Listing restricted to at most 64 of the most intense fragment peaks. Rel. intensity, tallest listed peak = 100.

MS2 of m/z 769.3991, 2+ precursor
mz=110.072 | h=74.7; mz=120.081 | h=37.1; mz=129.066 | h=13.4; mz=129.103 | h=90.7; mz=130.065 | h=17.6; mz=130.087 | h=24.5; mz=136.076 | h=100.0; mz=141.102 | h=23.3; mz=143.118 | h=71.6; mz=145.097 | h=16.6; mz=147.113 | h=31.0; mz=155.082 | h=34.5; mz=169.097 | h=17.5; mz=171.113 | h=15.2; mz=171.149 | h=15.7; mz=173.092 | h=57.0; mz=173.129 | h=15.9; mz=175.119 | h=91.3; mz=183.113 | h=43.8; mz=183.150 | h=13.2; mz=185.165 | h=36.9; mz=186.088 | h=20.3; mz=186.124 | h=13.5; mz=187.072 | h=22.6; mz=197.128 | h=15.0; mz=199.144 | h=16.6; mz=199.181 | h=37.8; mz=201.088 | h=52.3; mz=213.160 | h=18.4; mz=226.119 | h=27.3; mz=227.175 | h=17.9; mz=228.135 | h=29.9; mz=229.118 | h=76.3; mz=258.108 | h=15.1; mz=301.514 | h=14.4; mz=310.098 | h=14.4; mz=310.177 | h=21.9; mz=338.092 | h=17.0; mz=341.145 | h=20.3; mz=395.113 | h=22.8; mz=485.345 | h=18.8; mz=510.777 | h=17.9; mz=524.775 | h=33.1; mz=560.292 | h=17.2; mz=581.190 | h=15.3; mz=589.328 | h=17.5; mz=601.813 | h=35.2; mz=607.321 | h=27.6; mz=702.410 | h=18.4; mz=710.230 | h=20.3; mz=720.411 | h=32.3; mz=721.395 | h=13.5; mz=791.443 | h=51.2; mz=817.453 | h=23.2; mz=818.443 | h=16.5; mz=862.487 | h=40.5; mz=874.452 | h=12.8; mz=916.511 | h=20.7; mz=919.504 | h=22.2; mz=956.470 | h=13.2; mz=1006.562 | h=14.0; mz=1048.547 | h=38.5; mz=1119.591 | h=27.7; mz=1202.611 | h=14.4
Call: (cam)-LGLEHLAAGEATAEV (weak, 55%) or LGLEH(cam)LAAGEATAEV (very weak, 25%) or LGLE(cam)HLAAGEATAEV (very weak, 5%)
Species: Streptomyces peucetius
Peak assignments under the best match:
mz=110.072 | h=74.7 | ion=H immonium; mz=120.081 | h=37.1 | ion=?; mz=129.066 | h=13.4 | ion=?; mz=129.103 | h=90.7 | ion=?; mz=130.065 | h=17.6 | ion=?; mz=130.087 | h=24.5 | ion=?; mz=136.076 | h=100.0 | ion=?; mz=141.102 | h=23.3 | ion=?; mz=143.118 | h=71.6 | ion=a1; mz=145.097 | h=16.6 | ion=?; mz=147.113 | h=31.0 | ion=?; mz=155.082 | h=34.5 | ion=?; mz=169.097 | h=17.5 | ion=?; mz=171.113 | h=15.2 | ion=b1; mz=171.149 | h=15.7 | ion=?; mz=173.092 | h=57.0 | ion=?; mz=173.129 | h=15.9 | ion=?; mz=175.119 | h=91.3 | ion=?; mz=183.113 | h=43.8 | ion=?; mz=183.150 | h=13.2 | ion=?; mz=185.165 | h=36.9 | ion=?; mz=186.088 | h=20.3 | ion=?; mz=186.124 | h=13.5 | ion=?; mz=187.072 | h=22.6 | ion=?; mz=197.128 | h=15.0 | ion=?; mz=199.144 | h=16.6 | ion=?; mz=199.181 | h=37.8 | ion=?; mz=201.088 | h=52.3 | ion=?; mz=213.160 | h=18.4 | ion=?; mz=226.119 | h=27.3 | ion=?; mz=227.175 | h=17.9 | ion=?; mz=228.135 | h=29.9 | ion=b2; mz=229.118 | h=76.3 | ion=y2-H2O; mz=258.108 | h=15.1 | ion=internal-AGE; mz=301.514 | h=14.4 | ion=?; mz=310.098 | h=14.4 | ion=?; mz=310.177 | h=21.9 | ion=?; mz=338.092 | h=17.0 | ion=?; mz=341.145 | h=20.3 | ion=?; mz=395.113 | h=22.8 | ion=?; mz=485.345 | h=18.8 | ion=?; mz=510.777 | h=17.9 | ion=?; mz=524.775 | h=33.1 | ion=b10++; mz=560.292 | h=17.2 | ion=b11++; mz=581.190 | h=15.3 | ion=?; mz=589.328 | h=17.5 | ion=?; mz=601.813 | h=35.2 | ion=b12-H2O++; mz=607.321 | h=27.6 | ion=b5; mz=702.410 | h=18.4 | ion=?; mz=710.230 | h=20.3 | ion=?; mz=720.411 | h=32.3 | ion=b6; mz=721.395 | h=13.5 | ion=?; mz=791.443 | h=51.2 | ion=b7; mz=817.453 | h=23.2 | ion=?; mz=818.443 | h=16.5 | ion=?; mz=862.487 | h=40.5 | ion=b8; mz=874.452 | h=12.8 | ion=?; mz=916.511 | h=20.7 | ion=?; mz=919.504 | h=22.2 | ion=b9; mz=956.470 | h=13.2 | ion=?; mz=1006.562 | h=14.0 | ion=?; mz=1048.547 | h=38.5 | ion=b10; mz=1119.591 | h=27.7 | ion=b11; mz=1202.611 | h=14.4 | ion=b12-H2O

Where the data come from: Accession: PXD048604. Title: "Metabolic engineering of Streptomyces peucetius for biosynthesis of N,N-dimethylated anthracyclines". Sample: Streptomyces peucetius subsp. caesius. Proteins were subjected to digestion with trypsin. Fragmentation: HCD; instrument: Q Exactive HF.